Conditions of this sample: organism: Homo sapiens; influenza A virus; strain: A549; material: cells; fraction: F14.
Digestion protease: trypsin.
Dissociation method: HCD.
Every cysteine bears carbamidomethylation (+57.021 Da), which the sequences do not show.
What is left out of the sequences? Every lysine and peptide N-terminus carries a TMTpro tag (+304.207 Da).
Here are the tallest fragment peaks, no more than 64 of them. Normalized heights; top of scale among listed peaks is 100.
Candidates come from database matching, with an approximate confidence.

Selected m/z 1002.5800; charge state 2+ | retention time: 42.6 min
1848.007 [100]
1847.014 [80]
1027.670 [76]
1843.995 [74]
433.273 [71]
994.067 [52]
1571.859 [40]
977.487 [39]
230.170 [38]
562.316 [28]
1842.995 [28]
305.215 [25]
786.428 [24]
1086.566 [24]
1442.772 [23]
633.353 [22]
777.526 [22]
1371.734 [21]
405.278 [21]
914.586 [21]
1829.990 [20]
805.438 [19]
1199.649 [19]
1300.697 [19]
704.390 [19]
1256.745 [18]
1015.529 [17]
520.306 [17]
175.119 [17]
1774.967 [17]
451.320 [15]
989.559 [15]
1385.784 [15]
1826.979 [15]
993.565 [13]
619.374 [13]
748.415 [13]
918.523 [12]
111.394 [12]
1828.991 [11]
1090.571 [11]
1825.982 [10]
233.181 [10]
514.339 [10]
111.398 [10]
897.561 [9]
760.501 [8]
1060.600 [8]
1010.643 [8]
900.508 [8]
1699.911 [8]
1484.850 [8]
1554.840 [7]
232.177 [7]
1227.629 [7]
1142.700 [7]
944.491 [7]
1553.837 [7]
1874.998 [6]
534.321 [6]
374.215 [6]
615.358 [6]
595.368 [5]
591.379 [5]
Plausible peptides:
1. QSVENDIHGLRK: secure, 99%
Modifications: only the fixed ones
Chemical formula: C74[13C]14H148N22[15N]4O26
Mass error: +2.3 ppm
Backbone bonds with an ion: 9 of 11
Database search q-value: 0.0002
Organism: Homo sapiens
Observed mass: 2003.145 Da
Residues whose order the peaks leave open: G9-R11
Annotated peaks:
1848.007 [100] "unassigned"
1847.014 [80] "unassigned"
1027.670 [76] "y6"
1843.995 [74] "unassigned"
433.273 [71] "b1"
994.067 [52] "prec-NH3++"
1571.859 [40] "unassigned"
977.487 [39] "b6"
230.170 [38] "unassigned"
562.316 [28] "unassigned"
1842.995 [28] "unassigned"
305.215 [25] "tag ion"
786.428 [24] "unassigned"
1086.566 [24] "unassigned"
1442.772 [23] "unassigned"
633.353 [22] "unassigned"
777.526 [22] "y4"
1371.734 [21] "unassigned"
405.278 [21] "a1"
914.586 [21] "y5"
1829.990 [20] "unassigned"
805.438 [19] "unassigned"
1199.649 [19] "unassigned"
1300.697 [19] "unassigned"
704.390 [19] "unassigned"
1256.745 [18] "y8"
1015.529 [17] "unassigned"
520.306 [17] "b2"
175.119 [17] "unassigned"
1774.967 [17] "unassigned"
451.320 [15] "y1"
989.559 [15] "unassigned"
1385.784 [15] "y9"
1826.979 [15] "unassigned"
993.565 [13] "prec-H2O++"
619.374 [13] "b3"
748.415 [13] "b4"
918.523 [12] "unassigned"
111.394 [12] "unassigned"
1828.991 [11] "unassigned"
1090.571 [11] "b7"
1825.982 [10] "unassigned"
233.181 [10] "unassigned"
514.339 [10] "y6++"
111.398 [10] "unassigned"
897.561 [9] "y5-NH3"
760.501 [8] "y4-NH3"
1060.600 [8] "unassigned"
1010.643 [8] "y6-NH3"
900.508 [8] "unassigned"
1699.911 [8] "unassigned"
1484.850 [8] "y10"
1554.840 [7] "b11 13C"
232.177 [7] "unassigned"
1227.629 [7] "b8"
1142.700 [7] "y7"
944.491 [7] "unassigned"
1553.837 [7] "b11"
1874.998 [6] "unassigned"
534.321 [6] "unassigned"
374.215 [6] "unassigned"
615.358 [6] "unassigned"
595.368 [5] "unassigned"
591.379 [5] "a3"